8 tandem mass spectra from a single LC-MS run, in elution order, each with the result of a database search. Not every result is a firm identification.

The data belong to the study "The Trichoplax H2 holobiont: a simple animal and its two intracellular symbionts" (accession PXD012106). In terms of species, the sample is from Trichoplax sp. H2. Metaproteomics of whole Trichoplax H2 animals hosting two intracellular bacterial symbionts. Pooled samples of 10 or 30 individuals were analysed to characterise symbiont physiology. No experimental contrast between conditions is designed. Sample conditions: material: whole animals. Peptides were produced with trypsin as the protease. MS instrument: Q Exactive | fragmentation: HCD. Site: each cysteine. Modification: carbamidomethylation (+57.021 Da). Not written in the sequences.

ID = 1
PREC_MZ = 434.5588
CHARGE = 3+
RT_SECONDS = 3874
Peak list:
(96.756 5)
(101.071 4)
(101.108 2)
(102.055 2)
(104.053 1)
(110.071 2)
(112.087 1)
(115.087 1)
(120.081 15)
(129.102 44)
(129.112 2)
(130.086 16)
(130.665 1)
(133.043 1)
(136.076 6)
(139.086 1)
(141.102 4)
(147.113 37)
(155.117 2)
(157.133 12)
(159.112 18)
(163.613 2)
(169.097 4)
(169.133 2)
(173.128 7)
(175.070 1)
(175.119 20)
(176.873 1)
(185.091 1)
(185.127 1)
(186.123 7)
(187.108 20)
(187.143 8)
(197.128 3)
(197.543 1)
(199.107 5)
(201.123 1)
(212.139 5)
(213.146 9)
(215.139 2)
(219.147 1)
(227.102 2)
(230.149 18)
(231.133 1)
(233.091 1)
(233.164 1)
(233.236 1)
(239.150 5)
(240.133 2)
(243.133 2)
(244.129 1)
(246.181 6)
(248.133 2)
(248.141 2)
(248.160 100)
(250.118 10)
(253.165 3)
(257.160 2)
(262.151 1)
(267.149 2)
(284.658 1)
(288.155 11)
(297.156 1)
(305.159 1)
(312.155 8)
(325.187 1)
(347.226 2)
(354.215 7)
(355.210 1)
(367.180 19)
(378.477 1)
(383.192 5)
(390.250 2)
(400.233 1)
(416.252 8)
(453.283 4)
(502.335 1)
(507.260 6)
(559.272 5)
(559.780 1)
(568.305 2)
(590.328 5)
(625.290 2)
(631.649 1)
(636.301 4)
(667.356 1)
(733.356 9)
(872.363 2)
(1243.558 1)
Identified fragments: y1 147.113, y3 347.226, y4 507.260, y5 636.301, y6 733.356, y6²⁺ 367.180, b2 186.123, b3 257.160, b4 354.215, b5 453.283, b6 568.305, b6²⁺ 284.658, y1-H2O 129.102, y1-NH3 130.086, b2-NH3 169.097, b3-H2O 239.150, b3-NH3 240.133, b3-H2O²⁺ 120.081, internal-PVD 312.155, internal-APVD 383.192, imm(K) 101.108, imm(E) 102.055, imm(C(cam)) 133.043
Peptide: GKAPVDPECSLK selected as M+1
Conf.: almost certain

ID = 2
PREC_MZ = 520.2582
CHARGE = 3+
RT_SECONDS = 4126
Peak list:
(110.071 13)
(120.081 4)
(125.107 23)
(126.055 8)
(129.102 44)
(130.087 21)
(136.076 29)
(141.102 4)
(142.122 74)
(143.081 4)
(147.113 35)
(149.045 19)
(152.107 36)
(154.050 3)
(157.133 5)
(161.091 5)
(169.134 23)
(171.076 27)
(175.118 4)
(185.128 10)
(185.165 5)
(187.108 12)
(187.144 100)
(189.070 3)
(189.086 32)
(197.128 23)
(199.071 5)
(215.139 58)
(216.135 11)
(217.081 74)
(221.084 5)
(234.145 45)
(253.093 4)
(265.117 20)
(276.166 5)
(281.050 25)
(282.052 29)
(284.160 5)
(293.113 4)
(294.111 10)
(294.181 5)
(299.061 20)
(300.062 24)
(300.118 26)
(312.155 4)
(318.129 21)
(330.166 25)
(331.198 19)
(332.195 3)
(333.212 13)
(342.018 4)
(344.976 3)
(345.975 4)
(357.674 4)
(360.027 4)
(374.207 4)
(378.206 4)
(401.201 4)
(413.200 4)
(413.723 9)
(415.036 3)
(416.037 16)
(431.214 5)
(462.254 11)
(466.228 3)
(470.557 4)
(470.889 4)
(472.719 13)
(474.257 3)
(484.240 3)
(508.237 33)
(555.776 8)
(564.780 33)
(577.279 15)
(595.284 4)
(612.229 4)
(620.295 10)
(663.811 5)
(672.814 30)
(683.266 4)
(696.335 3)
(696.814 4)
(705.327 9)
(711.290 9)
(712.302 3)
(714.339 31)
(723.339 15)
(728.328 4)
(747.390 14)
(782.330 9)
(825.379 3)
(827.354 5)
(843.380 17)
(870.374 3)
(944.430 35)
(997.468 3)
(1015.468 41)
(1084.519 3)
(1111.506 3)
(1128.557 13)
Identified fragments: none made
Peptide: no confident match

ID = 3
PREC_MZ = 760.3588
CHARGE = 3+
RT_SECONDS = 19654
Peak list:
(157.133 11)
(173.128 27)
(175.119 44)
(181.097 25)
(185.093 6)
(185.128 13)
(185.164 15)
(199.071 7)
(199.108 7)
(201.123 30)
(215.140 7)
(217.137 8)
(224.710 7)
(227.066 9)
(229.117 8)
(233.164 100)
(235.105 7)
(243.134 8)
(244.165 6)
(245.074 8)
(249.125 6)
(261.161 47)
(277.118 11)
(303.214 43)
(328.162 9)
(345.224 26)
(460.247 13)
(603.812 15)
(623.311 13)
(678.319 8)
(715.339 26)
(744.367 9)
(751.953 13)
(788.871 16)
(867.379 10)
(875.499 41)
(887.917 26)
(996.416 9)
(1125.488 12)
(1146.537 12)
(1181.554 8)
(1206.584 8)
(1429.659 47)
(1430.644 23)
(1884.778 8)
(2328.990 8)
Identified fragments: y1 175.119, y2 303.214, y5 744.367, y9 1146.537, y12 1429.659, y12²⁺ 715.339, y13²⁺ 788.871, y15²⁺ 887.917, b2 261.161, a2 233.164, internal-SL-CO 173.128, internal-PT-H2O 181.097, internal-PT 199.108, internal-SL 201.123, internal-TF 249.125, internal-FE 277.118
Peptide: LFEDPTFPAN(+0.98)DSSLYYDKR
Conf.: highly likely

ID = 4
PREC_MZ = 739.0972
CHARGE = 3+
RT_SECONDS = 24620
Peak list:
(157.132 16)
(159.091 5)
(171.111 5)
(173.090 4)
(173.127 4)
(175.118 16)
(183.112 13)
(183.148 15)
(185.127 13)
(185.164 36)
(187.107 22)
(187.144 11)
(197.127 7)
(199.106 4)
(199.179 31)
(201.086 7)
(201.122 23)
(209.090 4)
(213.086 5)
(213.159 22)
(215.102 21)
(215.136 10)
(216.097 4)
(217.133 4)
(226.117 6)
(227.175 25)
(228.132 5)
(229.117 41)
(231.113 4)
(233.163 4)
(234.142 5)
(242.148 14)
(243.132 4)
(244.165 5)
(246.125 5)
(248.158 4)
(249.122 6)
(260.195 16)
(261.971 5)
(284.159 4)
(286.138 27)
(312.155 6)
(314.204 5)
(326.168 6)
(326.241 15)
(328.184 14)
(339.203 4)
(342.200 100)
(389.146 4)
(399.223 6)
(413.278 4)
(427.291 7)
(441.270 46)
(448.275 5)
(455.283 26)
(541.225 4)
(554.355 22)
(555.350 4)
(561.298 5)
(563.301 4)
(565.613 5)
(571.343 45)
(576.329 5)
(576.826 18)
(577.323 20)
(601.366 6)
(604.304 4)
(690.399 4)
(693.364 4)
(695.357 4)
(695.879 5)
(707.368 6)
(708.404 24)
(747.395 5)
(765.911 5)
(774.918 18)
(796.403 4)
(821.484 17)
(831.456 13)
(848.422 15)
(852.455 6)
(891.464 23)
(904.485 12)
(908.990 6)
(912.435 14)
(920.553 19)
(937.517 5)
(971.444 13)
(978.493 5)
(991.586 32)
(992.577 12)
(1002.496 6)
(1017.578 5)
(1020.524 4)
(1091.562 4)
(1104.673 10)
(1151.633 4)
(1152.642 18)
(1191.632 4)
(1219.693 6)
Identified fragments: y2 260.195, y5 571.343, y6 708.404, y7 821.484, y8 920.553, y9 991.586, y10 1104.673, y11 1219.693, y13²⁺ 695.879, y15²⁺ 774.918, y16²⁺ 831.456, b2 229.117, b3 342.200, b4 455.283, b5 554.355, y6-H2O 690.399, y15-H2O²⁺ 765.911, a2 201.122, a3 314.204, a4 427.291, internal-GTG 216.097, internal-PDV 312.155, internal-ILV 326.241, internal-DVL 328.184, internal-N(+0.98)LAV 399.223, internal-DILV 441.270
Peptide: IDILVIGTGNN(+0.98)LAVLHPDVLK
Conf.: highly likely
Alternatives: IDILVIGTGN(+0.98)NLAVLHPDVLK (less likely)

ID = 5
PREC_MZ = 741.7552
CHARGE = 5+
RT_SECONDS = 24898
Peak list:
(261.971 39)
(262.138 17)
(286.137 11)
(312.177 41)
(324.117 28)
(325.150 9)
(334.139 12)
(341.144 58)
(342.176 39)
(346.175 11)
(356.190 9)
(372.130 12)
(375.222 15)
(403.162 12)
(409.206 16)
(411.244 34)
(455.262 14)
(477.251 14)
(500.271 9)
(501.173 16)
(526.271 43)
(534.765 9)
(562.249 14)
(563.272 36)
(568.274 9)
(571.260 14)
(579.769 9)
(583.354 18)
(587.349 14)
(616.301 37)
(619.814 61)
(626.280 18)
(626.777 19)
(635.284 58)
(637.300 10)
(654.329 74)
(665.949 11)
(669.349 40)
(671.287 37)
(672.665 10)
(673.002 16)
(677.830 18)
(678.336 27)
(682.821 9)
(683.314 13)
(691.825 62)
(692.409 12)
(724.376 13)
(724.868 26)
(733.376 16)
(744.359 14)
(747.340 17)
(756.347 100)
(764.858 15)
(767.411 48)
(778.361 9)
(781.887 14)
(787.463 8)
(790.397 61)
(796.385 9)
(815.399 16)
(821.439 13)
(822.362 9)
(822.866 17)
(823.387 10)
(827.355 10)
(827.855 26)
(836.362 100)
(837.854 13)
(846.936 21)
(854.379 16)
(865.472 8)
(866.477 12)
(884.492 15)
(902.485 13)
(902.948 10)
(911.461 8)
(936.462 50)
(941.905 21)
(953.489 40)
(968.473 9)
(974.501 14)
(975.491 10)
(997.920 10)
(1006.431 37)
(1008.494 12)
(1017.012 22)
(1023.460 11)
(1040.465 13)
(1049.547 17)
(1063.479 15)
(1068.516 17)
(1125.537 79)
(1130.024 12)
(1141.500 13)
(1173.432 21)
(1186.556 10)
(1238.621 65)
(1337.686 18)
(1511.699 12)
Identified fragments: y2 312.177, y3 411.244, y4 526.271, y5 654.329, y6 767.411, y7 953.489, y7²⁺ 477.251, y8 1068.516, y8²⁺ 534.765, y9 1125.537, y9²⁺ 563.272, y10 1238.621, y10²⁺ 619.814, y11 1337.686, y11²⁺ 669.349, y12²⁺ 733.376, y13²⁺ 790.397, y14²⁺ 846.936, y15²⁺ 911.461, y16²⁺ 968.473, y17²⁺ 1017.012, y17³⁺ 678.336, b4 500.271, b7 854.379, b8 1040.465, b9 1141.500, b9²⁺ 571.260, b10²⁺ 635.284, b11²⁺ 691.825, b12 1511.699, b12²⁺ 756.347, b13²⁺ 836.362, b15²⁺ 941.905, b16²⁺ 1006.431, b16³⁺ 671.287, y5-NH3 637.300, y7-NH3 936.462, y12-H2O²⁺ 724.376, y12-NH3²⁺ 724.868, y13-NH3²⁺ 781.887, y15-NH3²⁺ 902.948, y17-NH3²⁺ 1008.494, b9-H2O²⁺ 562.249, b10-H2O²⁺ 626.280, b10-NH3²⁺ 626.777, b11-H2O²⁺ 682.821, b11-NH3²⁺ 683.314, b12-H2O²⁺ 747.340, b13-H2O²⁺ 827.355, b13-NH3²⁺ 827.855, b16-NH3²⁺ 997.920, internal-LGD 286.137, internal-PNE 341.144, internal-NQV 342.176, internal-LNQ 356.190, internal-CPN 372.130, internal-LEC 403.162, internal-LNQV 455.262, internal-ECPN 501.173, internal-PNELN 568.274
Peptide: KELECGHWTQLECPNELNQVLGDWLQDVHR selected as M+1
Conf.: almost certain

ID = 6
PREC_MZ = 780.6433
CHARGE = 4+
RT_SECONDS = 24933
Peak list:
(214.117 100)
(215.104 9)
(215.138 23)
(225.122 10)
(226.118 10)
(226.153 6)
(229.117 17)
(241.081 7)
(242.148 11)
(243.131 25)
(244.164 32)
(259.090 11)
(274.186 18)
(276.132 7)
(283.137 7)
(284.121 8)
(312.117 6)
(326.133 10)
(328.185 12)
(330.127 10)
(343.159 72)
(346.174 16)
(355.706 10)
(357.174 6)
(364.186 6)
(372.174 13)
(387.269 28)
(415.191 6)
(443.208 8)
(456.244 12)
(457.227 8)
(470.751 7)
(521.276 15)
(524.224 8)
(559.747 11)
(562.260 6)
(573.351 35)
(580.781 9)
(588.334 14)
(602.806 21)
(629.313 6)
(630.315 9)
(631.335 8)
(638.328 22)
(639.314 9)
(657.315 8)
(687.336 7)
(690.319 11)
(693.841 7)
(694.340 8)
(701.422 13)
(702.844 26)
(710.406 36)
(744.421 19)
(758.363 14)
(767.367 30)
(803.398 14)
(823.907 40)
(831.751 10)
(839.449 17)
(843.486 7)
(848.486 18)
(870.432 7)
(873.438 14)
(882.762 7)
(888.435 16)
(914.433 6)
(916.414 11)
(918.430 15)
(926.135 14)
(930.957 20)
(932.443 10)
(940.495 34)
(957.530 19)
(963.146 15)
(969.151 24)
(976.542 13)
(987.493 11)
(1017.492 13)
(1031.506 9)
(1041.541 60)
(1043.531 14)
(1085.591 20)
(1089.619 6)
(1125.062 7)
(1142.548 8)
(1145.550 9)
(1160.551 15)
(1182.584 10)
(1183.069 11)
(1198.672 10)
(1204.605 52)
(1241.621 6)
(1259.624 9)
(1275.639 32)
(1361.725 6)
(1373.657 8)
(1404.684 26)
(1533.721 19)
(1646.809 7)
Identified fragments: y2 274.186, y3 387.269, y4 573.351, y5 710.406, y5²⁺ 355.706, y6 839.449, y7 940.495, y7²⁺ 470.751, y8 1041.541, y8²⁺ 521.276, y9 1204.605, y9²⁺ 602.806, y10 1275.639, y10²⁺ 638.328, y11 1404.684, y11²⁺ 702.844, y12 1533.721, y12²⁺ 767.367, y13 1646.809, y13²⁺ 823.907, y14²⁺ 873.438, y15²⁺ 930.957, y16²⁺ 987.493, y18²⁺ 1125.062, y19²⁺ 1182.584, y22³⁺ 888.435, y23³⁺ 926.135, y24³⁺ 969.151, b2 214.117, b3 343.159, b4 456.244, b8 870.432, b9 1017.492, b10 1145.550, b12 1373.657, b12²⁺ 687.336, y10-H2O²⁺ 629.313, y11-H2O²⁺ 693.841, y11-NH3²⁺ 694.340, y12-H2O²⁺ 758.363, b3-NH3 326.133, b11-NH3 1241.621, internal-EI-CO 215.138, internal-EI-H2O 225.122, internal-VE 229.117, internal-EE-H2O 241.081, internal-QL 242.148, internal-EI 243.131, internal-EE 259.090, internal-FQ 276.132, internal-EEA-H2O 312.117, internal-LDV 328.185, internal-EEA 330.127, internal-QLD 357.174, internal-LEE 372.174, internal-GNKD 415.191, internal-LEEA 443.208, internal-DVLE 457.227
Peptide: NVEIGNKDFQLDVLEEAYTTEHWLVR selected as M+1
Conf.: almost certain

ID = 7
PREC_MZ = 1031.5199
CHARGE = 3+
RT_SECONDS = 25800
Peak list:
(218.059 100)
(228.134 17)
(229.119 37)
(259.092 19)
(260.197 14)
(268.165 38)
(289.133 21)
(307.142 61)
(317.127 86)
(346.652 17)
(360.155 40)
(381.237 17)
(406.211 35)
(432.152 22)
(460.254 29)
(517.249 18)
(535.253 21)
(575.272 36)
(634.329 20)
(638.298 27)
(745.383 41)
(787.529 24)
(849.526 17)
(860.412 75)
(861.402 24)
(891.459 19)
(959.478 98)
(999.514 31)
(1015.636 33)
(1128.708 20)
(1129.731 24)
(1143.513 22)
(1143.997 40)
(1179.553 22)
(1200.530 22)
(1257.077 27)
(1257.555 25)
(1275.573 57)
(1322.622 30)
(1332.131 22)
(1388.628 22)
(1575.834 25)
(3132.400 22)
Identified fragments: y4 460.254, y5 575.272, y7 745.383, y8 860.412, y9 959.478, b2 228.134, b11 1275.573, b11-H2O 1257.555, internal-PVA 268.165
Peptide: LNPNCNYATNLPVAIFETVVDAVDNQAK selected as M+2
Conf.: highly likely

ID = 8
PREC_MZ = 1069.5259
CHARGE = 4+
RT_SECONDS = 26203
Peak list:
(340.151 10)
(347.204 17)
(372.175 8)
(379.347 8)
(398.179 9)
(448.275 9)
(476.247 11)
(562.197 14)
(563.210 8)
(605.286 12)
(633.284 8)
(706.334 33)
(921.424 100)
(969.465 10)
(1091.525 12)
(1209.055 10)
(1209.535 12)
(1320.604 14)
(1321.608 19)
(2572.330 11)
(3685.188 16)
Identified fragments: y3 347.204, y4 476.247, y5 605.286, y6 706.334, y8 921.424, y10 1091.525, y12 1320.604, b3-H2O 340.151, internal-LEE 372.175, y12 13C 1321.608
Peptide: ELDSNVLNIIYDKVYENFLEEIDAIDNGISQTEETAR selected as M+2
Conf.: about even